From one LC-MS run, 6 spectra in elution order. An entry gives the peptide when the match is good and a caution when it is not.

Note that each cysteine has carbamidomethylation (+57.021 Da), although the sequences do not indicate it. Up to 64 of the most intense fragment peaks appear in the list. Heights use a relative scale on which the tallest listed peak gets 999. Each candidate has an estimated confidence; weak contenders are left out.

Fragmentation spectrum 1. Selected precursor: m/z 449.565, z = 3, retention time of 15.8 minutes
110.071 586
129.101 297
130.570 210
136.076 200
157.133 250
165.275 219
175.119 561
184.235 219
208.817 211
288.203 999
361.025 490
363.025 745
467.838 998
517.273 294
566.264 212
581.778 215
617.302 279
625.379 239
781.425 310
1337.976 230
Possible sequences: {"LADEHLQHDLR": 0.99}
Modifications: none; Order not shown by the fragments: D3-H5, L6-D9
Fragment matches:
288.203 → y2
110.071 → imm. H
175.119 → y1
781.425 → y6
617.302 → y10²⁺
157.133 → a2
581.778 → y9²⁺
566.264 → b5

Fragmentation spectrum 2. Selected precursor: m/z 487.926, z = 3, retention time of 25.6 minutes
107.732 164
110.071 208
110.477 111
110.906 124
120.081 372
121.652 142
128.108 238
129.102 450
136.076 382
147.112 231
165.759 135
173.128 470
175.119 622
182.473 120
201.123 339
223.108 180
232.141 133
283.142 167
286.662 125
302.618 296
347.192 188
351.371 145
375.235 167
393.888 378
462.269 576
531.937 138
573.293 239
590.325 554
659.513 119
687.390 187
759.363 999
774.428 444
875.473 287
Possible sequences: {"VRDATTDIQSSLR": 0.90}
Modifications: none; Order not shown by the fragments: V1-D7, S11-L12
Fragment matches:
759.363 → b7
175.119 → y1
462.269 → y4
590.325 → y5
120.081 → b2-NH3²⁺
573.293 → y5-NH3
375.235 → y3
286.662 → y5-H2O²⁺

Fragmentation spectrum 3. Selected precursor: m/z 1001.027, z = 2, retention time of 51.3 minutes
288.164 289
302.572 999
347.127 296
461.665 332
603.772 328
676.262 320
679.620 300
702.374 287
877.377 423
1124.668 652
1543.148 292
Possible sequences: {"GDSVYAHFPLVIPSENKK": 0.60}
Fragment matches:
1124.668 → y10
877.377 → b8
702.374 → y6

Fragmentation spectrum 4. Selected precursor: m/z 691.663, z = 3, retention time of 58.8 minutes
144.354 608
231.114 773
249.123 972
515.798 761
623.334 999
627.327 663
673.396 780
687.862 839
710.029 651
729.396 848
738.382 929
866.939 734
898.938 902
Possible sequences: {"EFSSM(+15.99)TESEVRNWVSIR": 0.90}
Modifications: oxidation on M5; Order not shown by the fragments: E1-F2, S3-M5, S8-R17
Fragment matches:
623.334 → y10²⁺
249.123 → a2
738.382 → y12²⁺
898.938 → y15²⁺
687.862 → y11²⁺
866.939 → y15-CH4SO²⁺

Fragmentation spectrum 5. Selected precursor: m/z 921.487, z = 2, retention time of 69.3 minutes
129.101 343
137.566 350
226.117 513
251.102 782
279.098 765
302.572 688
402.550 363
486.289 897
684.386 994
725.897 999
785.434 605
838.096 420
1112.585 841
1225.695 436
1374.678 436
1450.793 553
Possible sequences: {"DYLPGALGGNVTPTPLEK": 0.90}
Modifications: none; Order not shown by the fragments: D1-Y2, P4-A6, G8-V11, P13-T14, P15-K18
Fragment matches:
725.897 → y15²⁺
684.386 → y6
486.289 → y4
1112.585 → y11
251.102 → a2
279.098 → b2
785.434 → y7
1450.793 → y15
226.117 → int(PGA)
1225.695 → y12
129.101 → y1-H2O

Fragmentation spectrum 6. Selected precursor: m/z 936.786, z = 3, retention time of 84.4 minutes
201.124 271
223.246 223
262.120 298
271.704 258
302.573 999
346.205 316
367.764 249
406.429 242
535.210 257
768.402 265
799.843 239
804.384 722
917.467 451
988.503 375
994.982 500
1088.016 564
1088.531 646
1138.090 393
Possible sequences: {"ASFNDVWETVRGEVETAISQNEAQK": 0.90}
Modifications: none; Order not shown by the fragments: A1-D5, E8-T16, S19-E22, A23-K25
Fragment matches:
804.384 → y7
1088.016 → y19²⁺
994.982 → y18²⁺
917.467 → y8
988.503 → y9
346.205 → y3
201.124 → int(TV)
535.210 → b5

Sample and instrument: In terms of species, the sample is from Aspergillus brasiliensis CBS 101740. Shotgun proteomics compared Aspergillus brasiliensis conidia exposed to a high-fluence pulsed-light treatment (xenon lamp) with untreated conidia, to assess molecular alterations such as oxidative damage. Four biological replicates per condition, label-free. Digestion: trypsin. Instrument used: Q Exactive HF.